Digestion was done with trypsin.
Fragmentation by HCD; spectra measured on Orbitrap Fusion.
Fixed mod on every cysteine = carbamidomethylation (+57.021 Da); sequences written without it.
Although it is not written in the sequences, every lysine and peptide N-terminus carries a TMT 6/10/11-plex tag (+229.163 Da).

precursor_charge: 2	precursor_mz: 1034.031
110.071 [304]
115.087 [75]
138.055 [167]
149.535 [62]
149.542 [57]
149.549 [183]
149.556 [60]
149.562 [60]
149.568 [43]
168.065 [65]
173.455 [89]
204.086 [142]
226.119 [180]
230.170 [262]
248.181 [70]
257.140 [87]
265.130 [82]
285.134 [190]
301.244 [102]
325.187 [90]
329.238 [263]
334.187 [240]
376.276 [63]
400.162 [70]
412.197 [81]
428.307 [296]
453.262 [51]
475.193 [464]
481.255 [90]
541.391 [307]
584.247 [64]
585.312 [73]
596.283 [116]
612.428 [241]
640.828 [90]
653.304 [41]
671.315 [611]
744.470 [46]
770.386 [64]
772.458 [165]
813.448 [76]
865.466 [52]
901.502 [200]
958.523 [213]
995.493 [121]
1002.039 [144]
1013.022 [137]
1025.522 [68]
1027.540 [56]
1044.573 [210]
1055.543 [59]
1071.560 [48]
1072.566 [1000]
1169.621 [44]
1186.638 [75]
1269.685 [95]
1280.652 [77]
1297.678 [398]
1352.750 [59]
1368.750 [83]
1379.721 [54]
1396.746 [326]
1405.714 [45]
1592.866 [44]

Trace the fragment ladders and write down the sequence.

Precursor at m/z 1034.031 and 2+, hence neutral mass 2066.047 Da.

Reading from the C-terminal end, the y series starts at water plus a proton (19.018):
y 475.193: +456.175 = an open gap
y 671.315: +196.122 = perhaps P + V (order unknown)
y 770.386: +99.071 = V
y 995.493: +225.107 = perhaps P + Q (order unknown)
From the end of the y ladder to the whole peptide (MH+): 1071.56 = an open gap

b-ion ladder, read starting at the N-terminus, from a single proton (1.007):
b1 329.238: +328.231 = V with the terminal +229.16
b2 428.307: +99.069 = V
b3 541.391: +113.084 = L/I
b4 612.428: +71.037 = A
b5 772.458: +160.030 = C(+57.02)
b6 901.502: +129.044 = E
b7 958.523: +57.021 = G
b8 1072.566: +114.043 = N
b9 1169.621: +97.055 = P
b10 1297.678: +128.057 = Q
b11 1396.746: +99.068 = V
b13 1592.866: +196.120 = perhaps P + V (order unknown)
Last b -> MH+ - H2O (whole peptide): 456.18 = an open gap

That gives VVLACEGNPQV(196.120 Da)(456.175 Da); these steps do not settle the rest. L = Leu or Ile.

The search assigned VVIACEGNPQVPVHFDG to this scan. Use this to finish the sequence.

PV weighs 196.121, for the gap of 196.120.
HFDG weighs 456.176, for the gap of 456.175.
The peptide's calculated mass is 2066.046 Da.

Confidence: 0.99
Peak identities:
110.071	imm. H
226.119	internal PQ
230.170	cleaved tag
257.140	internal HF-CO
285.134	internal HF
301.244	a1
325.187	internal PQV
329.238	b1
334.187	internal PVH
400.162	internal HFD
428.307	b2
475.193	y4
481.255	internal PVHF
541.391	b3
596.283	internal PVHFD
612.428	b4
653.304	y6-H2O
671.315	y6
770.386	y7
772.458	b5
865.466	b14 2+
901.502	b6
958.523	b7
995.493	y9
1025.522	prec-NH3 2+
1044.573	a8
1055.543	b8-NH3
1072.566	b8
1169.621	b9
1269.685	a10
1280.652	b10-NH3
1297.678	b10
1368.750	a11
1379.721	b11-NH3
1396.746	b11
1592.866	b13